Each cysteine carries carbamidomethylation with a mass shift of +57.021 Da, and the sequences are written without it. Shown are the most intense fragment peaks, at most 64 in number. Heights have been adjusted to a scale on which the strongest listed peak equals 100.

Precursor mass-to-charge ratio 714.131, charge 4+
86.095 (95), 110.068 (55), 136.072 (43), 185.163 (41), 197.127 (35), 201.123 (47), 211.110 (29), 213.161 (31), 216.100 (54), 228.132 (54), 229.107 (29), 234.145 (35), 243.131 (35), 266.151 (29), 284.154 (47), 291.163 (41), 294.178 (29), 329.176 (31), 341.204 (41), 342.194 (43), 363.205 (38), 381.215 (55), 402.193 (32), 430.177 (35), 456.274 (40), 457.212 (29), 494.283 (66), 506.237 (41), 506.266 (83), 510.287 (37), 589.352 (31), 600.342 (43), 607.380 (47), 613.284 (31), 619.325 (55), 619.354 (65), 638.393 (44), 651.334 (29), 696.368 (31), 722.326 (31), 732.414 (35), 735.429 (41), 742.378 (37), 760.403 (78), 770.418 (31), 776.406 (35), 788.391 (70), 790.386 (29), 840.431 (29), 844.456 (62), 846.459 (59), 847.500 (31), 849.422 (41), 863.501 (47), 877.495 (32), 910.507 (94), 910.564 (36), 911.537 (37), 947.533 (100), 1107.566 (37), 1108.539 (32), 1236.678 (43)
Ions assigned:
- 86.095: imm L/I
- 211.110: b2-NH3
- 228.132: b2
- 234.145: y2
- 291.163: y3
- 381.215: internal-PPVS
- 402.193: y4-NH3
- 506.266: y5
- 600.342: b6
- 607.380: internal-PPVSLL
- 732.414: y7
- 846.459: y8
- 947.533: y9
- 1107.566: y10
Peptide: VQLATSIGNPPVSLLQQCTNILSQGSK (prob. 0.90)
Modified residues: only the fixed ones
Chemical formula: C122H209N35O41S
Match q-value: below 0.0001
Protein's organism: Homo sapiens
Observed mass: 2852.495 Da

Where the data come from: Taxonomy: Homo sapiens. The digest was prepared with trypsin. The measurements were made on TripleTOF 5600.